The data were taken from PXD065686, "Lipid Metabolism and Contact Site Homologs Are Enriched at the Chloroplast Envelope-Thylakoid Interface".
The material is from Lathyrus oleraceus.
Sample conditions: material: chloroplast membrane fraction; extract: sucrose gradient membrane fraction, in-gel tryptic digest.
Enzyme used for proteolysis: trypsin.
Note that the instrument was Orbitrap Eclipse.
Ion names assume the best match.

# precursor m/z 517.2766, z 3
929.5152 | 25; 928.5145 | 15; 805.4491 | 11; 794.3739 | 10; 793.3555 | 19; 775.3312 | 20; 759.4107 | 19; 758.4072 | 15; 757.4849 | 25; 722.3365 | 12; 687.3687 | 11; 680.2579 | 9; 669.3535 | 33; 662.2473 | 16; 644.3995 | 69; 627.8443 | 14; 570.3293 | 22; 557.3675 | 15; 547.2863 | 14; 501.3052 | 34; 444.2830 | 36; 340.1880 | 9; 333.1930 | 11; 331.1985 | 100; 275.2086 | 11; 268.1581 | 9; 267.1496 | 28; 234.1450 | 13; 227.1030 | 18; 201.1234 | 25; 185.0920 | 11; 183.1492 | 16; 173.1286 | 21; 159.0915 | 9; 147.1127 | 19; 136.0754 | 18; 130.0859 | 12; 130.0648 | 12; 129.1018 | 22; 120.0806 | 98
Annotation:
y1 +K 147.11
y2 +S 234.15
y3 +P 331.20
y4 +L 444.28
y5 +I 557.37
y6 +S 644.40
y7 +L 757.48
b7 680.26
y1-18 129.10
y1-17 130.09
b7-18 662.25
b8-18 775.33
Shortlist:
1. ATSDM(+15.99)TGLLSILPSK [0.99]
Modified residues: oxidation on M5; Formula: C66H116N16O24S; Bonds covered: 8 of 14; Precursor neutral mass: 1548.808 Da
Likely also present: FFDPLGLAADPEKK (3+, m/z 516.61): y2 275.21, y4 501.31, y6 687.37, y7 758.41, y9 928.51